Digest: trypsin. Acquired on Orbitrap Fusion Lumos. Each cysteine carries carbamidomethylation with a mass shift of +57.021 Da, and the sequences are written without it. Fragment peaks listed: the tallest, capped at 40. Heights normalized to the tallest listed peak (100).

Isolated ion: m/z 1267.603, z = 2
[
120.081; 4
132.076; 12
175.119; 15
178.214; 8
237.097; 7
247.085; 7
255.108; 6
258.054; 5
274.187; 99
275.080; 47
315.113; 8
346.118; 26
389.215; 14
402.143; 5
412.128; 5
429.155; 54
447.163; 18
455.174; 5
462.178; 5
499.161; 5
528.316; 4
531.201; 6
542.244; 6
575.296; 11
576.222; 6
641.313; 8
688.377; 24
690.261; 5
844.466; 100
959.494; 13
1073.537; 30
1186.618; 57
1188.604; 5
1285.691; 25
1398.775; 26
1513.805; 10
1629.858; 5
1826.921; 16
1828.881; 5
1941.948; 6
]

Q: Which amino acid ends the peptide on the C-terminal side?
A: That is arginine (R).

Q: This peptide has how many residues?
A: Residues: 22.

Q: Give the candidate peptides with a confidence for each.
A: NCATFNPTDDLVLNDGVLWDVR 99%

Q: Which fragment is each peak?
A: immonium F at 120.081 | y(1) at 175.119 | a(2) at 247.085 | b(2)-NH3 at 258.054 | y(2) at 274.187 | b(2) at 275.080 | b(3) at 346.118 | y(3) at 389.215 | b(4)-H2O at 429.155 | b(4) at 447.163 | int. PTDDL at 542.244 | y(4) at 575.296 | b(5)-H2O at 576.222 | int. PTDDLV at 641.313 | y(5) at 688.377 | b(6)-H2O at 690.261 | y(7) at 844.466 | y(8) at 959.494 | y(9) at 1073.537 | y(10) at 1186.618 | y(11) at 1285.691 | y(12) at 1398.775 | y(13) at 1513.805 | y(16) at 1826.921

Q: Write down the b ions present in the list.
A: b2, b3 and b4.